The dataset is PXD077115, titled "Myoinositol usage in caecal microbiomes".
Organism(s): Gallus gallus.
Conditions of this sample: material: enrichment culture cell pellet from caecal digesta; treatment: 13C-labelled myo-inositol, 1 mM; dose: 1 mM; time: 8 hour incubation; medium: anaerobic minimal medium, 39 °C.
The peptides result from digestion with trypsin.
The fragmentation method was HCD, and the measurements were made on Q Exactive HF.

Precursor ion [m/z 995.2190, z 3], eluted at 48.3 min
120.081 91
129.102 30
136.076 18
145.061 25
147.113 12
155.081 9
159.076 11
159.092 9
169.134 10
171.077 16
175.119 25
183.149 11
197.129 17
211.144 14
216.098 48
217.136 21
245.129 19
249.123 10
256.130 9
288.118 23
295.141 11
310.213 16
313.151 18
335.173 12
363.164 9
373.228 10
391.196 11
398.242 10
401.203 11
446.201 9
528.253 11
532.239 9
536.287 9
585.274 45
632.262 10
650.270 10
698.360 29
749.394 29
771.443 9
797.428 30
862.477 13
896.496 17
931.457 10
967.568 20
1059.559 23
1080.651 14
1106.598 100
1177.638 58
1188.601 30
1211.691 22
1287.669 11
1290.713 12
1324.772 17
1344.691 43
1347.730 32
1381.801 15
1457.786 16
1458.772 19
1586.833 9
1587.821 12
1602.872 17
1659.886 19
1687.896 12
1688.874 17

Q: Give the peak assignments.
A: 175.119 [y1], 749.394 [y6], 862.477 [y7], 1106.598 [y9], 1177.638 [y10], 1290.713 [y11], 1347.730 [y12], 1602.872 [y15], 1659.886 [y16], 211.144 [b2], 771.443 [b7], 967.568 [b9], 1080.651 [b10], 1211.691 [b11], 1324.772 [b12], 1381.801 [b13], 183.149 [a2], 216.098 [internal-GTG], 256.130 [internal-PGT], 310.213 [internal-PVI], 313.151 [internal-GPGT], 120.081 [imm. F]

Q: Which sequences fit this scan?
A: LPFKPSTPVIMIGPGTGIAPFIGFIQER
Estimated confidence: 99%

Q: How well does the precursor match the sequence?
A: -1.8 ppm, based on a calculated m/z of 995.2208.

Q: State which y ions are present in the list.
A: y1, y6, y7, y9, y10, y11, y12, y15 and y16.